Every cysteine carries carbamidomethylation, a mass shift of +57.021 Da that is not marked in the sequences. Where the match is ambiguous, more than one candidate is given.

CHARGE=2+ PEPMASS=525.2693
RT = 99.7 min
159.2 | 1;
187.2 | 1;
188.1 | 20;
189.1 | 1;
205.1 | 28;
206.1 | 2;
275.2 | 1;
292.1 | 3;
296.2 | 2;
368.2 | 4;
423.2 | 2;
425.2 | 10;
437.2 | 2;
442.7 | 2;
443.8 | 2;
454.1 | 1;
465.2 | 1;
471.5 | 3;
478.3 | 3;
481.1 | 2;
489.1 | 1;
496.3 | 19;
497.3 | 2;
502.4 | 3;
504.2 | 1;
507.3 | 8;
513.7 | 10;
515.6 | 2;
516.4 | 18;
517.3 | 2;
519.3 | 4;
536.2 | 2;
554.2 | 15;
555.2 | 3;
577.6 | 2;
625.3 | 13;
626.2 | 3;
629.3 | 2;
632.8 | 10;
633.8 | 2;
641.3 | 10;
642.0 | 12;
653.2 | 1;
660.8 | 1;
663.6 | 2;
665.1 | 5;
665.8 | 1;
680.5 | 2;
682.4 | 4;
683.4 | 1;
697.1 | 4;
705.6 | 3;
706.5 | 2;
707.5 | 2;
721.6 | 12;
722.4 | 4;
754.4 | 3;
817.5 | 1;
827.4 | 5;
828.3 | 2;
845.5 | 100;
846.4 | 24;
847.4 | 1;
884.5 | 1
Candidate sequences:
1. VPVTVEGYW (confidence 99%)
Modified residues: none
Theoretical neutral mass: 1048.5229 Da
Precursor mass error: +1.0 ppm
Share of listed intensity explained: 67%
Bond coverage: 5 of 8
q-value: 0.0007
Ion assignments: 188.1: y1-17; 205.1: y1; 368.2: y2; 425.2: y3; 478.3: b5-18; 496.3: b5; 497.3: b5 iso1; 516.4: parent-18^2; 536.2: y4-18; 554.2: y4; 555.2: y4 iso1; 625.3: b6; 626.2: b6 iso1; 682.4: b7; 683.4: b7 iso1; 754.4: y6; 827.4: b8-18; 828.3: b8-18 iso1; 845.5: b8; 846.4: b8 iso1

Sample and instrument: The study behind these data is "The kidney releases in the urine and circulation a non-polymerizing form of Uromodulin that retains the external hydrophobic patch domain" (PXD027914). Taxonomy: Homo sapiens. Sample details: method: Orbitrap Fusion Lumos, chymotrypsin digest, CID. Digestion of the proteins employed chymotrypsin. Fragmentation technique: CID. Low-resolution MS/MS; allow 0.5 m/z on fragment masses.